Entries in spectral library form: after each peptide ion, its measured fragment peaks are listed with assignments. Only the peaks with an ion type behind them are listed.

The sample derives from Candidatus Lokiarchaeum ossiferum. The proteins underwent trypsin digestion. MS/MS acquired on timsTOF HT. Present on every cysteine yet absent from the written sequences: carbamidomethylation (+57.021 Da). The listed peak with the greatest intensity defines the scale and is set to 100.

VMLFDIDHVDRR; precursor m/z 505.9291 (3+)
314.189 4 y2-NH3
331.215 6 y2
341.688 15 y5++
578.291 6 y9-NH3++
586.795 38 y9++
634.326 5 y10-H2O++
643.338 100 y10++
700.345 6 y11-NH3++
708.861 40 y11++
797.402 6 y6
Probability: 0.99

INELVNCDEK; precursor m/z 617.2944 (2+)
228.134 4 b2
275.082 3 int. NC
276.153 5 y2
340.145 7 b3-NH3
357.175 30 b3
390.105 3 int. NCD
391.179 6 y3
453.231 8 b4-NH3
470.263 16 b4
519.148 4 int. NCDE
541.338 4 a5
551.213 22 y4
552.241 4 y9-NH3++
560.746 4 y9++
569.329 5 b5
608.783 5 p-NH3++
648.227 3 y5-NH3
665.256 90 y5
764.322 100 y6
877.409 60 y7
988.435 4 y8-H2O
1006.448 59 y8
1103.461 7 y9-NH3
1120.495 41 y9
Probability: 0.99

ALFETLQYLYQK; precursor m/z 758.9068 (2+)
249.123 11 int. FE-CO
258.142 7 y2-NH3
277.117 20 int. FE
292.128 6 int. QY
332.193 11 b3
378.164 13 int. FET
433.243 10 a4
438.233 77 y3
461.240 11 b4
534.284 6 y4-NH3
544.276 16 b5-H2O
551.318 39 y4
562.290 20 b5
657.364 18 b6-H2O
657.845 11 y10-H2O++
666.844 28 y10++
675.373 10 b6
714.382 65 y5
749.904 7 p-H2O++
750.397 12 p-NH3++
785.427 4 b7-H2O
803.430 5 b7
825.413 17 y6-NH3
842.440 100 y6
948.496 6 b8-H2O
949.478 4 b8-NH3
955.527 69 y7
966.488 6 b8
1056.569 94 y8
1167.612 4 y9-H2O
1185.618 58 y9
1332.679 31 y10
Probability: 0.99

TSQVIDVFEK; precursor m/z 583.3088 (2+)
416.214 10 b4
480.265 19 y8-H2O++
480.762 21 y8-H2O++ isotope
522.293 12 y4
524.275 9 y9-NH3++
532.784 13 y9++
637.318 43 y5
750.401 100 y6
849.469 71 y7
960.510 5 y8-NH3
977.533 35 y8
1064.572 23 y9
Probability: 0.99